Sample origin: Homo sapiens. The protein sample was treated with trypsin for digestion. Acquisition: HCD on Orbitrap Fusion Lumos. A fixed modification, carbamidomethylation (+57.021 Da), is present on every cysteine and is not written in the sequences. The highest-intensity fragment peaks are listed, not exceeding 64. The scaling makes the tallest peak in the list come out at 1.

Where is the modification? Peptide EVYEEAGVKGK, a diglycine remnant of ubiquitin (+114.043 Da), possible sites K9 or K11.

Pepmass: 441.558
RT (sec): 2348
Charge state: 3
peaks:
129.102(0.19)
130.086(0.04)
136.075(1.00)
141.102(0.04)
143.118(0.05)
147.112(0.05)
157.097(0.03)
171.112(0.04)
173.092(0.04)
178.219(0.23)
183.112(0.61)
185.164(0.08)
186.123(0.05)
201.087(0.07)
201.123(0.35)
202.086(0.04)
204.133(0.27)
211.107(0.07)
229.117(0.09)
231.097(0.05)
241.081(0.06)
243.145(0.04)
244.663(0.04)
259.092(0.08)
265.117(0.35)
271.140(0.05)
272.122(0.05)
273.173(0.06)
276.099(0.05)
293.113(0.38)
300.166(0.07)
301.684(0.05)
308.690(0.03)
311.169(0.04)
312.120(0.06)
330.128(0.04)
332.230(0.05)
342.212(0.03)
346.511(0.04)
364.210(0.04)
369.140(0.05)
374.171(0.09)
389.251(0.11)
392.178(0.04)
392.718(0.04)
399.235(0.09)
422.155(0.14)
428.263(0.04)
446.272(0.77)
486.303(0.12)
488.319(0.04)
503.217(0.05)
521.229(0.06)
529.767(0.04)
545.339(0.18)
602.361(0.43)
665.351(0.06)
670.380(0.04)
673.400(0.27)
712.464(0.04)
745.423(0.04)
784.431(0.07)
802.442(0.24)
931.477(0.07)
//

The modification must be on K9, not on K11, to fit y1 at 147.112 and y2 at 204.133. K9 is the site: EVYEEAGVK[GG]GK.

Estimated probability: 0.99
Peak annotations:
* 129.102 = y1-H2O
* 130.086 = y1-NH3
* 136.075 = immonium Y
* 147.112 = y1
* 157.097 = int(GV)
* 173.092 = int(EA-CO)
* 186.123 = y2-H2O
* 201.087 = int(EA)
* 201.123 = a2
* 204.133 = y2
* 211.107 = b2-H2O
* 229.117 = b2
* 231.097 = int(EE-CO)
* 241.081 = int(EE-H2O)
* 259.092 = int(EE)
* 265.117 = int(YE-CO)
* 273.173 = y4²⁺
* 293.113 = int(YE)
* 300.166 = int(K[GG]G)
* 301.684 = y5²⁺
* 312.120 = int(EEA-H2O)
* 330.128 = int(EEA)
* 342.212 = int(VK[GG])
* 374.171 = b3-H2O
* 392.178 = b3
* 392.718 = y7-H2O²⁺
* 399.235 = int(GVK[GG])
* 422.155 = int(YEE)
* 428.263 = y3-H2O
* 446.272 = y3
* 503.217 = b4-H2O
* 521.229 = b4
* 545.339 = y4
* 602.361 = y5
* 673.400 = y6
* 784.431 = y7-H2O
* 802.442 = y7
* 931.477 = y8